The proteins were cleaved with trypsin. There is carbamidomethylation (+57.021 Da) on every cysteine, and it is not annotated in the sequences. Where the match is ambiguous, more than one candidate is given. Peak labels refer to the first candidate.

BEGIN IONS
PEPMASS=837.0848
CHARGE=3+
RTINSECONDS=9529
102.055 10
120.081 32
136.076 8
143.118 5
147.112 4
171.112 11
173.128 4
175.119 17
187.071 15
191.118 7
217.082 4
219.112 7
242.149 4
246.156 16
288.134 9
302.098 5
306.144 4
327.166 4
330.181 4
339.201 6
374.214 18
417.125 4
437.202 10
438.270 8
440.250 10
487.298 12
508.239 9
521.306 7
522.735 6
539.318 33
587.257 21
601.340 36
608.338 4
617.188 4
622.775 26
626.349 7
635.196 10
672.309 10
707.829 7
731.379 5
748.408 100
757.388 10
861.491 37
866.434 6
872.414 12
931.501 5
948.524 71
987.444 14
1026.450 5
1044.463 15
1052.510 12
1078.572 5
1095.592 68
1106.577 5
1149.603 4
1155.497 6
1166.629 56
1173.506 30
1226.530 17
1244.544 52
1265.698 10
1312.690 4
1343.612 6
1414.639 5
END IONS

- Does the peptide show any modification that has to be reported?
  No, none to report.

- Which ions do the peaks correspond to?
  175.119 is y1 | 246.156 is y2 | 374.214 is y3 | 487.298 is y4 | 601.340 is y5 | 748.408 is y6 | 861.491 is y7 | 948.524 is y8 | 1095.592 is y9 | 1166.629 is y10 | 1265.698 is y11 | 327.166 is b4 | 440.250 is b5 | 539.318 is b6 | 626.349 is b7 | 757.388 is b8 | 872.414 is b9 | 987.444 is b10 | 1044.463 is b11 | 1173.506 is b12 | 1244.544 is b13 | 1343.612 is b14 | 1414.639 is b15 | 731.379 is y6-NH3 | 931.501 is y8-NH3 | 1078.572 is y9-NH3 | 1149.603 is y10-NH3 | 521.306 is b6-H2O | 608.338 is b7-H2O | 1026.450 is b11-H2O | 1155.497 is b12-H2O | 1226.530 is b13-H2O | 171.112 is a2 | 187.071 is int GE | 191.118 is int AF-CO | 219.112 is int AF | 242.149 is int LQ | 288.134 is int AFS-H2O | 302.098 is int DGE | 306.144 is int AFS | 339.201 is int PGAL | 417.125 is int DDGE | 438.270 is int PGALV | 102.055 is Imm-E | 120.081 is Imm-F

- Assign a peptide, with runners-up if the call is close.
  1) TPGALVSMDDGEAVAFSIFNLQAR: 95%